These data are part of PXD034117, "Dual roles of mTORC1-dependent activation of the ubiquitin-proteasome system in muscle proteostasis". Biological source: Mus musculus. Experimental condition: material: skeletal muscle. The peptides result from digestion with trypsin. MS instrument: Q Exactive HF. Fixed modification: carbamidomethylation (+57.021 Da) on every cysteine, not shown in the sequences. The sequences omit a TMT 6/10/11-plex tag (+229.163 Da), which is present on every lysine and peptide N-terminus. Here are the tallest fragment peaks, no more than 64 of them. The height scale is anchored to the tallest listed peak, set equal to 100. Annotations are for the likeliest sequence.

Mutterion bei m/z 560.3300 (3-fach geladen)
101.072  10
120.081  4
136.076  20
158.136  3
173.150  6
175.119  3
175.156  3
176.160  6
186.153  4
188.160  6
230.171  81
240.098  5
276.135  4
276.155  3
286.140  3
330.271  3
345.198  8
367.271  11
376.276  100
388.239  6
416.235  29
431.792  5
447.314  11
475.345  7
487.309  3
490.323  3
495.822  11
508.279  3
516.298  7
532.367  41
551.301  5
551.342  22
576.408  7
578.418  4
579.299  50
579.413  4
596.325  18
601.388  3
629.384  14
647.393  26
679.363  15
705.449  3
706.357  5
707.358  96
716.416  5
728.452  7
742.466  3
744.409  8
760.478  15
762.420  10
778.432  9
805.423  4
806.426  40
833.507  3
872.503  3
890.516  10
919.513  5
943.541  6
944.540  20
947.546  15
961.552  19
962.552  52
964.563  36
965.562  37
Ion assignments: y1 at 376.276 | b4 at 707.358 | whole tag at 230.171 | b3 at 579.299 | y3 at 532.367 | b5 at 806.426 | b2 at 416.235 | y4 at 647.393 | Y immonium at 136.076 | a4 at 679.363 | y5 at 760.478 | y4-H2O at 629.384 | Q immonium at 101.072 | a5 at 778.432 | b1 at 345.198 | y2 at 475.345 | a2 at 388.239 | a3 at 551.301 | b6 at 919.513 | internal LDG at 286.140 | y5-H2O at 742.466
Likeliest peptide: DAYQVILDGVK (90%)
Modified residues: only the fixed ones; Mass error: -1.5 ppm; Matched intensity: 59%; Cleavages seen: 10 of 10; Protein: Apoptosis inhibitor 5 (Api5, O35841); Position in protein: 26-36; Organism: Mus musculus; Neutral mass: 1677.968 Da